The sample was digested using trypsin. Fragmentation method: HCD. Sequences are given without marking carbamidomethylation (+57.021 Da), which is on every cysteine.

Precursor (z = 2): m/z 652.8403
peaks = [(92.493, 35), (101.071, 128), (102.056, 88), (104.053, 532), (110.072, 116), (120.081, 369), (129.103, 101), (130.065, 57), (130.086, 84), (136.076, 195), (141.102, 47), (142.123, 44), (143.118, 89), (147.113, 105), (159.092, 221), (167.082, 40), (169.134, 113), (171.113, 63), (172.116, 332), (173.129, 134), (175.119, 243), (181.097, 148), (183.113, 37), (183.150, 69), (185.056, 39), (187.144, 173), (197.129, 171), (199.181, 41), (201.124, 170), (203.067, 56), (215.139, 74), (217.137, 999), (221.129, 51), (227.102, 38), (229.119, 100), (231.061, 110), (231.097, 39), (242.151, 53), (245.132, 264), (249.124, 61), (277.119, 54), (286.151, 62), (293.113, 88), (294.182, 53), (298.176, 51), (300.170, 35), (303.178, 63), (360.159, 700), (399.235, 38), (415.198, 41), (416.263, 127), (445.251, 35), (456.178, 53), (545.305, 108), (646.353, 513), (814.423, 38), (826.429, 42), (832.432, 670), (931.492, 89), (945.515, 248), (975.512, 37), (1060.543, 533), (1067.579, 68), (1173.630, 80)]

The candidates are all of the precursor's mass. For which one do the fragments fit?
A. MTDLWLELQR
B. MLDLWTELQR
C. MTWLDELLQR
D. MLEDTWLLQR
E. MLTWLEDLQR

B fits best.

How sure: 0.99
Peak labels: immonium Q at 101.071, immonium E at 102.056, immonium M at 104.053, immonium W at 159.092, y_1 at 175.119, int(LD-CO) at 201.124, a_2 at 217.137, int(LD) at 229.119, int(TE) at 231.097, int(LQ) at 242.151, b_2 at 245.132, y_2-NH3 at 286.151, int(LW) at 300.170, y_2 at 303.178, b_3 at 360.159, y_3-NH3 at 399.235, int(DLW) at 415.198, y_3 at 416.263, y_4 at 545.305, y_5 at 646.353, y_6-H2O at 814.423, y_6 at 832.432, y_7 at 945.515, y_8 at 1060.543, y_9 at 1173.630